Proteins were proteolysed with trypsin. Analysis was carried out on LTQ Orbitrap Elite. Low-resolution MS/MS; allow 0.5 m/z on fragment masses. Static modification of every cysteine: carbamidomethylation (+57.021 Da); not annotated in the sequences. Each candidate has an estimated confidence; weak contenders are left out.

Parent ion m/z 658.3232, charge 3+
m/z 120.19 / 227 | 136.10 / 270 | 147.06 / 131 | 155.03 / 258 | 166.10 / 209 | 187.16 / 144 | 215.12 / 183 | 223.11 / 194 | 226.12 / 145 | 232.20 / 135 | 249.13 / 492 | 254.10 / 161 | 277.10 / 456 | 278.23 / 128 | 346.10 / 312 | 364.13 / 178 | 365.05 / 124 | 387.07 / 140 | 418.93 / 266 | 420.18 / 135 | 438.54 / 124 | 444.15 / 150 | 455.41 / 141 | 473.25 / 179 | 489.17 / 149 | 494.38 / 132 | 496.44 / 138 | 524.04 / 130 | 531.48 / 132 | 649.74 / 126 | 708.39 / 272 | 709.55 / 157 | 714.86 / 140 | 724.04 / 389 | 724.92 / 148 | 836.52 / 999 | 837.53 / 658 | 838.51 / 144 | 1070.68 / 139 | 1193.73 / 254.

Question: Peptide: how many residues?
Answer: It has 17 residues.

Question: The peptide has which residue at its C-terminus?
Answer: Lysine [K].

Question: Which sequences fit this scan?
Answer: FESYPGVSNGVPSYWRK
Confidence: 99%
Alternatives: -

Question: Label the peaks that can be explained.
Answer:
y1 +K: 147.06
y3 +WR: 489.17
y6 +PSY: 836.52
y6++: 418.93
y10: 1193.73
y13++ +PGV: 724.04
b2 +FE: 277.10
b3 +S: 364.13
y13-H2O++: 714.86
b3-H2O: 346.10
a2: 249.13
imm F: 120.19
imm Y: 136.10
y6 iso1: 837.53

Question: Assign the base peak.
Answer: That's y6 at m/z 836.52, in other words the last 6 residues (PSYWRK), charge 1+.

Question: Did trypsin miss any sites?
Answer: Missed sites: 1, after R16.

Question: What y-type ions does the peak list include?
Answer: y1, y3, y6, y10 and y13.

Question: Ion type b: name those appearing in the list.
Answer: b2 and b3.